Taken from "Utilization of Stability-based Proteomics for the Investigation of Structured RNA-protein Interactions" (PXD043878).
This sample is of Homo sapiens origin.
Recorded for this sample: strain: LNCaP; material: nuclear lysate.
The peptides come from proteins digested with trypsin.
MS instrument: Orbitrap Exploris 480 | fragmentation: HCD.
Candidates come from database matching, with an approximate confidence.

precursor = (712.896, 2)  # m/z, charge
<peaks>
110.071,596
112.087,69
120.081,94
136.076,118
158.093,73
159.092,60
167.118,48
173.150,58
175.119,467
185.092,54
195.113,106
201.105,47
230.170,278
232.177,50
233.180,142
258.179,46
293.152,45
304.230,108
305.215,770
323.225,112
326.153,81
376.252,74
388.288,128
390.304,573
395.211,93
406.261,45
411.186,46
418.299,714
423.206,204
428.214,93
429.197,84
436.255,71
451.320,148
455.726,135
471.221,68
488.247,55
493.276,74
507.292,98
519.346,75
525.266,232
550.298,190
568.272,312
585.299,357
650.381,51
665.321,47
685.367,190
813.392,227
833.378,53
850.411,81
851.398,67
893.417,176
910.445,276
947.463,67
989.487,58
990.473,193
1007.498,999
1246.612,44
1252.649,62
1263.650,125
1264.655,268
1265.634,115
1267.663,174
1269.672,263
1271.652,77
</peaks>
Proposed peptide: [+304.2071]-LPPPMPPSER
Reliability: 99%
Mods: a TMTpro tag on the N-terminus | Matched intensity: 56% | Protein match: Calcium homeostasis endoplasmic reticulum protein (CHERP, Q8IWX8) | Position in protein: 676-685 | Organism: Homo sapiens | Residues the ladder does not order: P4-M5, P7-E9
Peak assignments: imm(R-17) = 112.087 | y1-17 = 158.093 | internal PP-28 = 167.118 | y1 = 175.119 | internal PS = 185.092 | internal PP = 195.113 | y5^2 = 293.152 | intact tag = 305.215 | internal PPM = 326.153 | a1 = 390.304 | internal PPSE = 411.186 | b1 = 418.299 | internal PPPM = 423.206 | y8^2 = 455.726 | y4-17 = 471.221 | y4 = 488.247 | y5-17 = 568.272 | y5 = 585.299 | y7 = 813.392 | y8-17 = 893.417 | y8 = 910.445 | y9-18 = 989.487 | y9-17 = 990.473 | y9 = 1007.498